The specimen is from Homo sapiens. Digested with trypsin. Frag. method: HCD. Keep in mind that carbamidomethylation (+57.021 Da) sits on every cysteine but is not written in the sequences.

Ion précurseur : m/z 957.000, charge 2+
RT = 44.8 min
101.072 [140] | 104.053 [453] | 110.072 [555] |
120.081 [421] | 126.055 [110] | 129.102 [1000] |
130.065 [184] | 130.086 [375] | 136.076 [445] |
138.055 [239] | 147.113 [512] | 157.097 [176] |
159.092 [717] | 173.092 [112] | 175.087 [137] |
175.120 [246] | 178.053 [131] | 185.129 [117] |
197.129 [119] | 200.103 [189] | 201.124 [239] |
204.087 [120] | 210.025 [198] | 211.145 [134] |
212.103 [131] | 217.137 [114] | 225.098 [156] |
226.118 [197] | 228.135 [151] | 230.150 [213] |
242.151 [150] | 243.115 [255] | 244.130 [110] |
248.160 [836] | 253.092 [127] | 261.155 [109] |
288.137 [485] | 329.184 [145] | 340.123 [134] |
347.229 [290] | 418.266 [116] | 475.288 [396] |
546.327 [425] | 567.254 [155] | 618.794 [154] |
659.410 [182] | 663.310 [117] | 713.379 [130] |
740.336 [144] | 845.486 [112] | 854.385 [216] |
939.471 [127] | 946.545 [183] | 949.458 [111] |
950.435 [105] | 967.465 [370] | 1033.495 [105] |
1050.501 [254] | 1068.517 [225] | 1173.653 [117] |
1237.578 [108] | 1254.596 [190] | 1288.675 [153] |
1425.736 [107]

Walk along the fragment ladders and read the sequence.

Neutral precursor mass: 1911.985 Da, from m/z 957.000 at charge 2+.

y series | from C-terminus | start H2O + H+ (19.018):
y1 147.113: +128.095 = K
y2 248.160: +101.047 = T
y3 347.229: +99.069 = V
y4 418.266: +71.037 = A
y5 475.288: +57.022 = G
y6 546.327: +71.039 = A
y7 659.410: +113.083 = L/I
y8 845.486: +186.076 = W
y9 946.545: +101.059 = T
y11 1173.653: +227.108 = a gap (could be L/I + N, or Q + V, in either order)
y12 1288.675: +115.022 = D
y13 1425.736: +137.061 = H
Delta mass, final y ion to intact peptide (MH+): 487.26 = unidentified residues

Series: b; read from: N-terminus; start: a proton (1.007):
b? 157.097: +156.090 = a gap (could be R, or G + V, in either order)
b? 288.137: +131.040 = M
b? 740.336: +452.199 = unidentified residues
b? 854.385: +114.049 = N
b? 967.465: +113.080 = L/I
b? 1068.517: +101.052 = T
b? 1254.596: +186.079 = W

Across the two ladders, b 288.137 to the complement of y 1425.736: 200.13 = a gap (could be L/I + S, or T + V, in either order)

Putting the steps together: [156.090 Da]M[200.13 Da]HDNLTWLAGAVTK. This is not a full sequence. L is written for L/I.

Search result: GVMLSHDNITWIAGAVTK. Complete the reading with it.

156.090 Da is GV, whose residues add up to 156.090.
200.13 Da is LS, whose residues add up to 200.116.
Peptide mass: 1911.988 Da (calculated).

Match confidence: 99%
Ions assigned:
147.113	y1
248.160	y2
347.229	y3
418.266	y4
475.288	y5
546.327	y6
659.410	y7
845.486	y8
946.545	y9
1173.653	y11
1288.675	y12
1425.736	y13
713.379	y13^2
157.097	b2
288.137	b3
740.336	b7
854.385	b8
967.465	b9
1068.517	b10
1254.596	b11
130.086	y1-NH3
230.150	y2-H2O
949.458	b9-H2O
950.435	b9-NH3
1050.501	b10-H2O
1237.578	b11-NH3
618.794	b11-H2O^2
129.102	a2
939.471	a9
185.129	internal-IA
200.103	internal-AGA
201.124	internal-LS
225.098	internal-SH
228.135	internal-NI
242.151	internal-IAG
253.092	internal-HD
329.184	internal-NIT
340.123	internal-SHD
104.053	Imm-M
110.072	Imm-H
159.092	Imm-W